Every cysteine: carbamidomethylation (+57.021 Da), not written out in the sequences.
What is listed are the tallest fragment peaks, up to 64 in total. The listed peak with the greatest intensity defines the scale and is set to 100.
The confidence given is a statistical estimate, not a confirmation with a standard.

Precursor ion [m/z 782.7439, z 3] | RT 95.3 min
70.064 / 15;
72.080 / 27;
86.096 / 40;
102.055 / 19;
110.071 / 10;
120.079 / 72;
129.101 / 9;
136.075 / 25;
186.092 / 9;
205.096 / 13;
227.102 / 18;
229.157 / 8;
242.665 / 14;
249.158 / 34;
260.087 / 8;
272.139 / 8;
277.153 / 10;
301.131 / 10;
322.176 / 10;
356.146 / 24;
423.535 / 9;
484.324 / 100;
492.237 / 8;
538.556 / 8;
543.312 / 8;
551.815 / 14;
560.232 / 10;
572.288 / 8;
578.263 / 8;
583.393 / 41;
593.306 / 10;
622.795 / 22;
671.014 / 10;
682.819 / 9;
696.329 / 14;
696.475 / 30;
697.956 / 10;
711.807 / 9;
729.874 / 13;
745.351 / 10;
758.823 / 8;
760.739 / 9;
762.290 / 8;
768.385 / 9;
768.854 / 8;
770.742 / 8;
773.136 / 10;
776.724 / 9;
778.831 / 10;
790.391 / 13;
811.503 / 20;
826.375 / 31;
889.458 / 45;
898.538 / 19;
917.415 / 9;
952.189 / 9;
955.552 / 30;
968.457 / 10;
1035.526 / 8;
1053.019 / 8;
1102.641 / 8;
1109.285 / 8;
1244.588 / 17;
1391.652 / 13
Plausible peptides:
#1 LYGVGHYVPEEFGSDLVPLVR [99%]
Elemental formula: C110H164N26O31
Calculated monoisotopic mass: 2345.2056 Da
Intensity explained: 72%
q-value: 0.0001
Source protein: Alpha/beta fold hydrolase (mhpC, I3R766)
Species: Haloferax mediterranei
Precursor neutral mass: 2345.210 Da
Order taken from the database: L1-Y2, G3-Y7, P9-E11, P18-R21
Assignments: 70.064 imm. P, 72.080 imm. V, 86.096 imm. L/I, 102.055 imm. E, 110.071 imm. H, 120.079 imm. F, 136.075 imm. Y, 205.096 int. FG, 227.102 int. PE, 242.665 y4++, 249.158 a2, 260.087 int. GSD, 277.153 b2, 301.131 int. HY, 356.146 int. PEE, 484.324 y4, 543.312 y10-NH3++, 551.815 y10++, 560.232 int. PEEFG, 583.393 y5, 622.795 b11++, 696.329 b12++, 696.475 y6, 776.724 p-H2O+++, 790.391 b7, 811.503 y7, 889.458 b8, 898.538 y8, 955.552 y9, 1035.526 y19++, 1102.641 y10, 1244.588 b11, 1391.652 b12

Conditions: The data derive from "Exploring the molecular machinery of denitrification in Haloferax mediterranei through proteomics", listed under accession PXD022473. The sample was sourced from Haloferax mediterranei ATCC 33500. The proteins were cleaved with trypsin. Peptides were fragmented with CID.